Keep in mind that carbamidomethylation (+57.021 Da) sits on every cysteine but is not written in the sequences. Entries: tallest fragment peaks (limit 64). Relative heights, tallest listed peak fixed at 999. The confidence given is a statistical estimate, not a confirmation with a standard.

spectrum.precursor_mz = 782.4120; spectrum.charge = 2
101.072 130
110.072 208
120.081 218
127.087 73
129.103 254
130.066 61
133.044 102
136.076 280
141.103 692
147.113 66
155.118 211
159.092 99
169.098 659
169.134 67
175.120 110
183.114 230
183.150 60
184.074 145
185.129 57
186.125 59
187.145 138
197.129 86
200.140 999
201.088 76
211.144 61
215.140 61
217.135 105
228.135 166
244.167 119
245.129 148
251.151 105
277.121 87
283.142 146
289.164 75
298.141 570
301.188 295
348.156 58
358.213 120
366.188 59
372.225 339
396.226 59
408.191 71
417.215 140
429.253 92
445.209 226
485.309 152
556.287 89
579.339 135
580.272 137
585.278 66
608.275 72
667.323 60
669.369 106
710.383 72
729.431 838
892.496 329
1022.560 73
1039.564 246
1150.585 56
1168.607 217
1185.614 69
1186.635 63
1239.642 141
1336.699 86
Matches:
- NIPAEFYPFIAGPK: 99%
PTMs: none | Mass error: -2.5 ppm | Explained intensity: 71% | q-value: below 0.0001 | Neutral mass: 1562.809 Da
Assignments:
* 147.113 = y1+
* 244.167 = y2+
* 301.188 = y3+
* 372.225 = y4+
* 485.309 = y5+
* 729.431 = y7+
* 892.496 = y8+
* 1039.564 = y9+
* 1168.607 = y10+
* 1239.642 = y11+
* 1336.699 = y12+
* 228.135 = b2+
* 396.226 = b4+
* 129.103 = y1-H2O+
* 200.140 = a2+
* 141.103 = internal PA-CO
* 169.098 = internal PA
* 183.150 = internal IP-CO
* 185.129 = internal IA
* 201.088 = internal AE
* 211.144 = internal IP
* 217.135 = internal PF-CO
* 245.129 = internal PF
* 277.121 = internal EF
* 298.141 = internal PAE
* 348.156 = internal AEF
* 358.213 = internal PFI
* 408.191 = internal FYP
* 429.253 = internal PFIA
* 445.209 = internal PAEF
* 608.275 = internal PAEFY
* 120.081 = F immonium
* 136.076 = Y immonium

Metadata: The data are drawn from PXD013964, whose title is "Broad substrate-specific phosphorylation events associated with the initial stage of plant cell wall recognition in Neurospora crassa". The sample was sourced from Neurospora crassa. Experimental condition: strain: FGSC 2489; genotype: wild type; medium: Vogel's salts, pre-grown on 2% sucrose; treatment: cellobiose; dose: 0.5%; time: 2 minute. The peptides result from digestion with trypsin. Acquisition instrument: Q Exactive.